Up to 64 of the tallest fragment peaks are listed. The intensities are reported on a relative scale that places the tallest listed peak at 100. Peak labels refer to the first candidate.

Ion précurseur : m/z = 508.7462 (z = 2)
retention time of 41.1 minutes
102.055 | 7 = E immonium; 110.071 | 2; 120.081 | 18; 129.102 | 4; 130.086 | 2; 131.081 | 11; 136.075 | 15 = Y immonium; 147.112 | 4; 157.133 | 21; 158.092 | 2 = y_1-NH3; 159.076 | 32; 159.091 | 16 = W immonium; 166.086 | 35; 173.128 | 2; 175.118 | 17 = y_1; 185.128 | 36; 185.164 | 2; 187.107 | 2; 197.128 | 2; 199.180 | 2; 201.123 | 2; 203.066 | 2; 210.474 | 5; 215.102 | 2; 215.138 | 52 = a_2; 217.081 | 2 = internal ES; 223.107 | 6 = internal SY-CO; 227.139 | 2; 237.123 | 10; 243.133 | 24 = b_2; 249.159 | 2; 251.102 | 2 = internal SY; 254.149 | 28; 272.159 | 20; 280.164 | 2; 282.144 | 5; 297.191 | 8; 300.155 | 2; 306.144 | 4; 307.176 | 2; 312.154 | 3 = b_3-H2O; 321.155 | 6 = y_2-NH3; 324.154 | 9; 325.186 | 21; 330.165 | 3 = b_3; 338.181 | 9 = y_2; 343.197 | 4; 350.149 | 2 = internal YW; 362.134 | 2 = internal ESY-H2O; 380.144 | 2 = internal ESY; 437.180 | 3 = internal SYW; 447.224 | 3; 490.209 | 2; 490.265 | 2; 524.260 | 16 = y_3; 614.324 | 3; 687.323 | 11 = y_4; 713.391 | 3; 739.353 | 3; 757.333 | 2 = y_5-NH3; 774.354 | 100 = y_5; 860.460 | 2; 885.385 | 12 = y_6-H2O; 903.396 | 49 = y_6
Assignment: IESYWYR (0.99)
Modifications: none
Elemental formula: C49H65N11O13
Explained intensity: 53%
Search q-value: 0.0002
Protein match: heme oxygenase (biliverdin-producing) (LOC116298139, A0A6P8I4I4)
Residues: 268-274
Precursor neutral mass: 1015.478 Da

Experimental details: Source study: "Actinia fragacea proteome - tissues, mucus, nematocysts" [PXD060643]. The biological source of the sample is Actinia fragacea. The sample: material: nematocysts; extract: SDT buffer protein extract, trypsin digest. The protease used was trypsin. Measurements were performed with Q Exactive HF as the instrument.